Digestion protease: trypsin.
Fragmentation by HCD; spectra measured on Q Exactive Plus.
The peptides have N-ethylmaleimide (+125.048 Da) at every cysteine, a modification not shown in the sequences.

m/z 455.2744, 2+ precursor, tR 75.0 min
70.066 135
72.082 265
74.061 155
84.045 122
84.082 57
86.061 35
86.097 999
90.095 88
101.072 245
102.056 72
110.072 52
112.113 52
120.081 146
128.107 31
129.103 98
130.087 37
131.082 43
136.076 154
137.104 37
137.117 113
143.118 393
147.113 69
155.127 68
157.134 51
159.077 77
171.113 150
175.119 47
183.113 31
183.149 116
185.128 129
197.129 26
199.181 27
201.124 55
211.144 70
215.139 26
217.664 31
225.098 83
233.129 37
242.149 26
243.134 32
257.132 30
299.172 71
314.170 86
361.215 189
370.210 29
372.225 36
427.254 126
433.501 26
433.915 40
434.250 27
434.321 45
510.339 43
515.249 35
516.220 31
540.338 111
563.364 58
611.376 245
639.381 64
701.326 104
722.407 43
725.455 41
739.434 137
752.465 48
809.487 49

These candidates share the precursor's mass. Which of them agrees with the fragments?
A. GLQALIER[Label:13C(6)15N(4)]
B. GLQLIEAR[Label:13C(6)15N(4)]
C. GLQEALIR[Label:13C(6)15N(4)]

It is A, GLQALIER[Label:13C(6)15N(4)]. Matched b and y ions stand at 9 for A, 5 for B and 5 for C.

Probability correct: 99%
Matched peaks:
84.045  E-H2O immonium
86.097  L/I immonium
101.072  Q immonium
102.056  E immonium
143.118  a2
171.113  b2
185.128  y1
215.139  internal IE-CO
242.149  internal LQ
243.134  internal IE
299.172  b3
314.170  y2
361.215  y6-H2O++
370.210  b4
427.254  y3
540.338  y4
611.376  y5
722.407  y6-NH3
739.434  y6